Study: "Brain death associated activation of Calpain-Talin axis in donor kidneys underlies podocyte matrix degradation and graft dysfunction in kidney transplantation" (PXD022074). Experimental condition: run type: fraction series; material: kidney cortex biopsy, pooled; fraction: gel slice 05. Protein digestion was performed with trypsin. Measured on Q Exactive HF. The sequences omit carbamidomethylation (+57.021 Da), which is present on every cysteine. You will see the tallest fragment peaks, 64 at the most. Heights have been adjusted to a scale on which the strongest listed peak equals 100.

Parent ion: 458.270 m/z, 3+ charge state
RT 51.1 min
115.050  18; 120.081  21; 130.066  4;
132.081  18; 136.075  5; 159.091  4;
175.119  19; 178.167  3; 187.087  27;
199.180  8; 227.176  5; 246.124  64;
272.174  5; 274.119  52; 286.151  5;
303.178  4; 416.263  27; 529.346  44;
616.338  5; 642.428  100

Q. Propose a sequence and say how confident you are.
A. WVESITKIIQR
Estimated confidence: 0.99

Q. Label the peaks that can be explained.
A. 159.091: W immonium, 175.119: y1+, 303.178: y2+, 416.263: y3+, 529.346: y4+

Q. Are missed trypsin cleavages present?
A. The enzyme failed to cut after K7, giving a count of 1.